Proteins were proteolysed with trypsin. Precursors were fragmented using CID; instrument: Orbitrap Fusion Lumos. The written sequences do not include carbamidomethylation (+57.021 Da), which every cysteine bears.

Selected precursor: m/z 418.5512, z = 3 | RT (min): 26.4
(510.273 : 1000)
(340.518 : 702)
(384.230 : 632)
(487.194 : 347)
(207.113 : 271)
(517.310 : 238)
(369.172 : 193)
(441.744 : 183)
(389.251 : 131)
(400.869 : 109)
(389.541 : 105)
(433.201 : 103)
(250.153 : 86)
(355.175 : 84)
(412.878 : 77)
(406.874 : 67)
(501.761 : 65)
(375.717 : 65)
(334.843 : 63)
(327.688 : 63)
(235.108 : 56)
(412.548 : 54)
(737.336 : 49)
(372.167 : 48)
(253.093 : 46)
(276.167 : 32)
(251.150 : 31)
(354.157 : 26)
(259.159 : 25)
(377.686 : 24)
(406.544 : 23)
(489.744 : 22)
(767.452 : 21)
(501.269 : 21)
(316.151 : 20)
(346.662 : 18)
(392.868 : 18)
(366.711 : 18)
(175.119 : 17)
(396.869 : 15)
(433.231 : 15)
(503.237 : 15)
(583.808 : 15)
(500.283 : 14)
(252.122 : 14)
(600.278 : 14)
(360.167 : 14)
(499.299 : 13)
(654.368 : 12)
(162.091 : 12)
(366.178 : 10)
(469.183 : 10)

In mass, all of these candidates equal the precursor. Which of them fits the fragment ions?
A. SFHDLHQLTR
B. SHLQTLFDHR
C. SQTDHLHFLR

Best fit: A

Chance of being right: 0.99
Ions assigned:
m/z 175.119: y1
m/z 207.113: a2
m/z 235.108: b2
m/z 250.153: y4-H2O²⁺
m/z 251.150: int(LH)
m/z 253.093: int(HD)
m/z 259.159: y4²⁺
m/z 276.167: y2
m/z 327.688: y5²⁺
m/z 340.518: y8³⁺
m/z 354.157: b3-H2O
m/z 360.167: b6-H2O²⁺
m/z 366.178: int(HDL)
m/z 369.172: b6²⁺
m/z 372.167: b3
m/z 375.717: y6-NH3²⁺
m/z 384.230: y6²⁺
m/z 389.251: y3
m/z 389.541: y9³⁺
m/z 412.548: prec-H2O³⁺
m/z 412.878: prec-NH3³⁺
m/z 433.201: b7²⁺
m/z 433.231: y7-NH3²⁺
m/z 441.744: y7²⁺
m/z 469.183: b4-H2O
m/z 487.194: b4
m/z 489.744: b8²⁺
m/z 499.299: y4-H2O
m/z 500.283: y4-NH3
m/z 501.269: y8-H2O²⁺
m/z 501.761: y8-NH3²⁺
m/z 503.237: int(HDLH)
m/z 510.273: y8²⁺
m/z 517.310: y4
m/z 583.808: y9²⁺
m/z 600.278: b5
m/z 654.368: y5
m/z 737.336: b6
m/z 767.452: y6